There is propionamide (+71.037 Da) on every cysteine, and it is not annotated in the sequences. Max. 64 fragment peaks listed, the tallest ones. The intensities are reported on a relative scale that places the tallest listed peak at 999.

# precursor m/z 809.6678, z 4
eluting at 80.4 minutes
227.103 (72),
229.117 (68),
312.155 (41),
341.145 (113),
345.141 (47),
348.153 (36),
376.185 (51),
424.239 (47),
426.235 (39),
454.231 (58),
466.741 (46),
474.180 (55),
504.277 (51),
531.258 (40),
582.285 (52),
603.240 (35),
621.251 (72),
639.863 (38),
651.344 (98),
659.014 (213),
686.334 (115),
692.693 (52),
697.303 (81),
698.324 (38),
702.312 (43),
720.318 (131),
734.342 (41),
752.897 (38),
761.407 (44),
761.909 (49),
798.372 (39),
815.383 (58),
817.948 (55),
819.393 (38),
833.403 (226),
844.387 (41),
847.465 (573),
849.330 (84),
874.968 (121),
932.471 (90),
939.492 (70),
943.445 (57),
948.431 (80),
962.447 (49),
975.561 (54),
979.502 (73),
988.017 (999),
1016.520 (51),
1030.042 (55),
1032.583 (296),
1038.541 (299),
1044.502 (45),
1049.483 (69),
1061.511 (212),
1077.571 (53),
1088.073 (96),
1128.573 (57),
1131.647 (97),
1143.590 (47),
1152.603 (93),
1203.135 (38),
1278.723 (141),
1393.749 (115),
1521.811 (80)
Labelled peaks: 504.277 [y4] | 651.344 [y5 +F] | 847.465 [y7 +PV] | 424.239 [y7 2+] | 975.561 [y8 +K] | 1032.583 [y9 +G] | 1131.647 [y10 +V] | 1278.723 [y11 +F] | 639.863 [y11 2+] | 1393.749 [y12 +D] | 1521.811 [y13 +Q] | 761.407 [y13 2+] | 817.948 [y14 2+ +L] | 874.968 [y15 2+ +N] | 939.492 [y16 2+ +E] | 988.017 [y17 2+ +P] | 659.014 [y17 3+] | 1038.541 [y18 2+ +T] | 692.693 [y18 3+] | 1088.073 [y19 2+ +V] | 1152.603 [y20 2+ +E] | 979.502 [y26 3+] | 686.334 [b7] | 833.403 [b8 +F] | 932.471 [b9 +V] | 1061.511 [b10 +E] | 752.897 [y13-NH3 2+] | 1143.590 [y20-H2O 2+] | 227.103 [internal PE] | 229.117 [internal VE] | 341.145 [internal PEN] | 345.141 [internal SGEA] | 348.153 [internal AEF] | 376.185 [internal EFV] | 454.231 [internal PENL] | 582.285 [internal PENLQ] | 761.909 [y13 2+ iso1]
Call: IVSGEAEFVEVTPENLQDFVGKPVFTVER (prob. 0.99)
PTMs: none | Chemical formula: C147H227N35O47 | Calculated mass: 3234.6449 Da | Backbone bonds with an ion: 19 of 28 | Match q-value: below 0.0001 | Source protein: Lon protease homolog, mitochondrial (LONP1, Q59HJ6) | Protein's organism: Bos taurus | Measured neutral mass: 3234.642 Da | Residues whose order the peaks leave open: I1-S3, G4-E7, P23-V24, T26-R29

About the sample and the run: The sample analysed here came from Bos taurus. Conditions of this sample: strain: German Holstein; material: kidney cortex and medulla; medium: total mixed ration, 15% crude protein. Enzyme used for proteolysis: trypsin. Mass spectrometer used: Q Exactive HF.